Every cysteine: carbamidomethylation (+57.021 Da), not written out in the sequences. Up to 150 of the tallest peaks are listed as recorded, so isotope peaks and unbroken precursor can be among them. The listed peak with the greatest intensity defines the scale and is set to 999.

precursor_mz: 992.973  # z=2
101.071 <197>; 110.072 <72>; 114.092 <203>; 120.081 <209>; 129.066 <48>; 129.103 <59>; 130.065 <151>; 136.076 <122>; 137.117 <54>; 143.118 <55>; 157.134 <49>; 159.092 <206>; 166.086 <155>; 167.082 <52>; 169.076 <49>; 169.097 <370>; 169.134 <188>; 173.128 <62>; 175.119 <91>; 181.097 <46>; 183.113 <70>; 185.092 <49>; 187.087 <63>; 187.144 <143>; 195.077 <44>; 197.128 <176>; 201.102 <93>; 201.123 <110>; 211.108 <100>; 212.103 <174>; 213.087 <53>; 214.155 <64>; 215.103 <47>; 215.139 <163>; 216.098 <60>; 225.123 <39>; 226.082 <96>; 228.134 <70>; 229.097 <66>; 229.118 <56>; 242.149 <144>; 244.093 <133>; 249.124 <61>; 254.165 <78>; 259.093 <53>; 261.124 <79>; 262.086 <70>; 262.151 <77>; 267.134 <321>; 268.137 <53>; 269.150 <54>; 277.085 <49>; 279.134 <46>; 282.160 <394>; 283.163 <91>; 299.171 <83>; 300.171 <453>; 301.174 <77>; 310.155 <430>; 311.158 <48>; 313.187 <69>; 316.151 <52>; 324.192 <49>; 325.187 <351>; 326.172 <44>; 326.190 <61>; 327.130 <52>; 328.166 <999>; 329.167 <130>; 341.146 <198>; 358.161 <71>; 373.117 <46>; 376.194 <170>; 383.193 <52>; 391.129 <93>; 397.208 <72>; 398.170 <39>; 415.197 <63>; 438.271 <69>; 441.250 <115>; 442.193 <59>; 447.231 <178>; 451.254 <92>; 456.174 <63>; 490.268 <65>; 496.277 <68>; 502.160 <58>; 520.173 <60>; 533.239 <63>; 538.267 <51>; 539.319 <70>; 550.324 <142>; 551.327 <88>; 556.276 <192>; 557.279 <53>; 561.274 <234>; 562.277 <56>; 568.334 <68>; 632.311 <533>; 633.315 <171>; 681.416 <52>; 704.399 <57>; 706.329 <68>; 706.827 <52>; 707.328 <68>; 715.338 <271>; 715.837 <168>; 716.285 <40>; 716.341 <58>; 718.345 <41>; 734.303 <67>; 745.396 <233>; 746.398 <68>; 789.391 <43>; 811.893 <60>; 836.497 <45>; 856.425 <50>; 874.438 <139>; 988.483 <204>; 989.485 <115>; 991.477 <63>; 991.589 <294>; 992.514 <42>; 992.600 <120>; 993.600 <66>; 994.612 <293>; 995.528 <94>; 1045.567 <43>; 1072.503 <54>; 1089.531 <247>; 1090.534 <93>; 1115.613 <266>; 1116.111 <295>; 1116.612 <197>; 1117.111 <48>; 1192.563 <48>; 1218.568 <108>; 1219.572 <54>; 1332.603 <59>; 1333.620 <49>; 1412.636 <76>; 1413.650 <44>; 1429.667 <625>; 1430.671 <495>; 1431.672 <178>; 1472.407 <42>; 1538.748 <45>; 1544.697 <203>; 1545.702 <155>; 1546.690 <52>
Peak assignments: 175.119 is y1 +R | 262.151 is y2 +S | 376.194 is y3 +N | 447.231 is y4 +A | 561.274 is y5 +N | 632.311 is y6 +A | 745.396 is y7 +I | 874.438 is y8 +E | 988.483 is y9 +N | 1089.531 is y10 +T | 1218.568 is y11 +E | 1332.603 is y12 +N | 1429.667 is y13 +P | 715.338 is y13²⁺ | 1544.697 is y14 +D | 328.166 is b2 +[+42.0106]-VW | 441.250 is b3 +L | 556.276 is b4 +D | 856.425 is y8-H2O | 1072.503 is y10-NH3 | 1412.636 is y13-NH3 | 706.329 is y13-H2O²⁺ | 310.155 is b2-H2O | 538.267 is b4-H2O | 114.092 is a1 | 300.171 is a2 | 185.092 is int. DP-CO | 201.123 is int. LD-CO | 212.103 is int. PN | 213.087 is int. DP | 216.098 is int. TN | 226.082 is int. NE-H2O | 229.118 is int. LD | 244.093 is int. NE | 299.171 is int. IAN | 326.172 is int. LDP | 327.130 is int. DPN | 341.146 is int. PNE | 415.197 is int. WLD | 442.193 is int. PNET | 456.174 is int. DPNE | 159.092 is imm W | 301.174 is a2 iso1 | 311.158 is b2-H2O iso1 | 329.167 is b2 iso1 | 557.279 is b4 iso1 | 562.277 is y5 iso1 | 633.315 is y6 iso1 | 706.827 is y13-H2O²⁺ iso1 | 707.328 is y13-H2O²⁺ iso2 | 715.837 is y13²⁺ iso1 | 716.341 is y13²⁺ iso2 | 746.398 is y7 iso1 | 989.485 is y9 iso1 | 1090.534 is y10 iso1 | 1219.572 is y11 iso1 | 1413.650 is y13-NH3 iso1 | 1430.671 is y13 iso1 | 1431.672 is y13 iso2 | 1545.702 is y14 iso1
Call: [+42.0106]-VWLDPNETNEIANANSR
Reliability: confident, 99%
Mods: acetylation on the N-terminus; Formula: C84H129N25O31; Theoretical neutral mass: 1983.9286 Da; Share of listed intensity explained: 52%; Bond coverage: 15 of 16; Residues whose order the peaks leave open: V1-W2

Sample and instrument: The sample originates from Homo sapiens. The sample: strain: SH-SY5Y; material: cells; genotype: tetracycline-inducible TrkA expression, induced; treatment: NGF, unstimulated control (SILAC mix); method: Q Exactive, triple SILAC labelling; extract: whole proteome, fractionated; silac time points: 0, 24, 48 h; fraction: F9. Enzymatic digestion was performed using trypsin. Fragmentation = HCD.